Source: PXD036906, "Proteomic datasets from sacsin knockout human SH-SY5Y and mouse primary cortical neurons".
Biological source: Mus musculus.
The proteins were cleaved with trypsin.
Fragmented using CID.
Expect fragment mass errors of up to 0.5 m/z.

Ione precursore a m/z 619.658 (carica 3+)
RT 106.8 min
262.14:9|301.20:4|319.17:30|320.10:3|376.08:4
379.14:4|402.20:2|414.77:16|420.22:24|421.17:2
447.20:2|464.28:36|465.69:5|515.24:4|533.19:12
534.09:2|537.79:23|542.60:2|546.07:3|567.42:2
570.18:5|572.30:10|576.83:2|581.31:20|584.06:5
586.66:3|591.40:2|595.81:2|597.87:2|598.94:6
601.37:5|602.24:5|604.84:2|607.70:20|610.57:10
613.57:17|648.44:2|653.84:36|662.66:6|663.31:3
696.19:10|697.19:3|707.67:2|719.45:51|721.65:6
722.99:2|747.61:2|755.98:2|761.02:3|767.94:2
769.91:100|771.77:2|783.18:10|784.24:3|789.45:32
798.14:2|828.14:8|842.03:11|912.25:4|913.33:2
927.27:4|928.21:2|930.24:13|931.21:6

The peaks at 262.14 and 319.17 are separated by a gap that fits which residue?
The gap comes to 57.03. The residue that fits is glycine (G), residue mass 57.02.

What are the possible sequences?
[+229.1629]-DSPVEAVFSYLTGSR
Est. probability: 99%

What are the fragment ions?
y2 = 262.14 | y3 = 319.17 | b6^2+ = 414.77 | y4 = 420.22 | y4 iso1 = 421.17 | b7^2+ = 464.28 | y8^2+ = 465.69 | y5 = 533.19 | y5 iso1 = 534.09 | b8^2+ = 537.79 | b9-H2O^2+ = 572.30 | b9^2+ = 581.31 | precursor-H2O^3+ = 613.57 | b10-H2O^2+ = 653.84 | b10^2+ = 662.66 | y6 = 696.19 | y6 iso1 = 697.19 | b11^2+ = 719.45 | b12^2+ = 769.91 | y7 = 783.18 | y7 iso1 = 784.24 | b13-H2O^2+ = 789.45 | b14^2+ = 842.03 | b7 = 927.27 | b7 iso1 = 928.21 | y8 = 930.24 | y8 iso1 = 931.21

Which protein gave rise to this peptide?
Nuclear pore complex protein Nup98-Nup96 (Nup98, Q6PFD9), residues 1327 to 1341.

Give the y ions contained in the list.
y2, y3, y4, y5, y6, y7 and y8.

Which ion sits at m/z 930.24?
The ion at m/z 930.24 is y8, corresponding to the last 8 residues (FSYLTGSR), charge 1+.

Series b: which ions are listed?
b6, b7, b8, b9, b10, b11, b12 and b14.